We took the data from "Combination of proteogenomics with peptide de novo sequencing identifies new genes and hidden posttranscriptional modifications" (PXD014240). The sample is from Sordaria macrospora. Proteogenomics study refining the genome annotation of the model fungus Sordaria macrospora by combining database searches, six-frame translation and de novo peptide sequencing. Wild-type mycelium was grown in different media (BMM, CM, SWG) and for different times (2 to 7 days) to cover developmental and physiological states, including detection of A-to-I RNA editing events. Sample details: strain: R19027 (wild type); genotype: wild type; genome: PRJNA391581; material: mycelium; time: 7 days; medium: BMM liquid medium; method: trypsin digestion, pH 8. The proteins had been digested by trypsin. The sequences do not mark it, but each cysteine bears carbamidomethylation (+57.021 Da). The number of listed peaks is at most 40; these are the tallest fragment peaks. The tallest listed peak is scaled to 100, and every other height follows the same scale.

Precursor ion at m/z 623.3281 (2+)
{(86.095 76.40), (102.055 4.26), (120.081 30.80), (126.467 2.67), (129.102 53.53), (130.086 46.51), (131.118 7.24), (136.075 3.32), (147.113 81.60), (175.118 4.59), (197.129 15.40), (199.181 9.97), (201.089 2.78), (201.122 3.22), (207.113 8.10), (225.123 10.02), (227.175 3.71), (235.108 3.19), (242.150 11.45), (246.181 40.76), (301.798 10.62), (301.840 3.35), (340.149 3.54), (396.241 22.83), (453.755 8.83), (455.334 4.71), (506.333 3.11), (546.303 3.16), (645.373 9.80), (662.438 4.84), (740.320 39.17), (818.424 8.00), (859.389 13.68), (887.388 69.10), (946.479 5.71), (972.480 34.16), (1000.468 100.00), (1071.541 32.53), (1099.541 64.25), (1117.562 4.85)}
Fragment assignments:
147.113 y1
246.181 y2
506.333 y4
662.438 y5
396.241 y6++
453.755 y7++
225.123 b2
340.149 b3
740.320 b6
887.388 b7
1000.468 b8
1099.541 b9
129.102 y1-H2O
130.086 y1-NH3
207.113 b2-H2O
197.129 a2
859.389 a7
972.480 a8
1071.541 a9
546.303 int(ERFI)
86.095 Imm-L/I
102.055 Imm-E
120.081 Imm-F
Top candidate: (-17.03)-QLDDERFIVK
Match confidence: 99%
Runners-up: n/a
Formula: C56H88N14O18
Calculated monoisotopic mass: 1244.6401 Da
Precursor error: +1.2 ppm
Backbone bonds with an ion: 8 of 9
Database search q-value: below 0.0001
Neutral mass: 1244.642 Da
Order not fixed by the main ion series: Q1-L2